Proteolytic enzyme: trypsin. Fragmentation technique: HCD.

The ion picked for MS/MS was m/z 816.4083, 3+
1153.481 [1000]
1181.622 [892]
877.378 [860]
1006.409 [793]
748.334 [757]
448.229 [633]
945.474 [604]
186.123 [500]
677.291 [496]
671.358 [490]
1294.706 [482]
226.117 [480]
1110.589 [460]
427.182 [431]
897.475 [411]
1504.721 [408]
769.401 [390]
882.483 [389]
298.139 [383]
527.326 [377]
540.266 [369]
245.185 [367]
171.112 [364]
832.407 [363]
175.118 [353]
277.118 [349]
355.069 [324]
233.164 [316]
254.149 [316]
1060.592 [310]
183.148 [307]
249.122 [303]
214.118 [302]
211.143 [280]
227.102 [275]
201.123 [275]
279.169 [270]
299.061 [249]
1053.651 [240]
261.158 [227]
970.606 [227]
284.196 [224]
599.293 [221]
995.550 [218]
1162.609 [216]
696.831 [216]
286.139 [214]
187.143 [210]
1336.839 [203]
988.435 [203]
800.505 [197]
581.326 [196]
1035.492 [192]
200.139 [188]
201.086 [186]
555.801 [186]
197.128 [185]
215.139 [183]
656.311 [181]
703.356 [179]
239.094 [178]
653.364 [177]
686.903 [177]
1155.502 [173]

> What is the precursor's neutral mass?
Neutral mass: 2446.203 Da; formula: (m/z − 1.00728) × 3.

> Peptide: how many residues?
Length: 21 residues.

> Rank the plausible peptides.
NVTFHGILLDALFEEANDSWR
Estimated confidence: 0.99
Also possible: -

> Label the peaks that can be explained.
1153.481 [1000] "y9+"
1181.622 [892] "b11+"
877.378 [860] "y7+"
1006.409 [793] "y8+"
748.334 [757] "y6+"
448.229 [633] "y3+"
945.474 [604] "n/a"
186.123 [500] "a2+"
677.291 [496] "y5+"
671.358 [490] "n/a"
1294.706 [482] "b12+"
226.117 [480] "n/a"
1110.589 [460] "b10+"
427.182 [431] "n/a"
897.475 [411] "n/a"
1504.721 [408] "n/a"
769.401 [390] "b7+"
882.483 [389] "b8+"
298.139 [383] "b3-NH3+"
527.326 [377] "n/a"
540.266 [369] "n/a"
245.185 [367] "n/a"
171.112 [364] "internal-GI"
832.407 [363] "n/a"
175.118 [353] "y1+"
277.118 [349] "internal-FE"
355.069 [324] "n/a"
233.164 [316] "internal-LF-CO"
254.149 [316] "n/a"
1060.592 [310] "n/a"
183.148 [307] "n/a"
249.122 [303] "internal-TF"
214.118 [302] "b2+"
211.143 [280] "n/a"
227.102 [275] "n/a"
201.123 [275] "internal-VT"
279.169 [270] "n/a"
299.061 [249] "n/a"
1053.651 [240] "n/a"
261.158 [227] "internal-LF"
970.606 [227] "n/a"
284.196 [224] "internal-GIL"
599.293 [221] "b5+"
995.550 [218] "b9+"
1162.609 [216] "n/a"
696.831 [216] "n/a"
286.139 [214] "n/a"
187.143 [210] "n/a"
1336.839 [203] "n/a"
988.435 [203] "n/a"
800.505 [197] "n/a"
581.326 [196] "n/a"
1035.492 [192] "b19-NH3++"
200.139 [188] "n/a"
201.086 [186] "internal-EA"
555.801 [186] "b10++"
197.128 [185] "n/a"
215.139 [183] "n/a"
656.311 [181] "b6+"
703.356 [179] "n/a"
239.094 [178] "n/a"
653.364 [177] "n/a"
686.903 [177] "n/a"
1155.502 [173] "n/a"

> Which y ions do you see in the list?
y1, y3, y5, y6, y7, y8 and y9.

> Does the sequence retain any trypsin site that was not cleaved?
Zero.

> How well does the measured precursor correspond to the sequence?
Against the calculated m/z of 816.4045, the error is +4.6 ppm.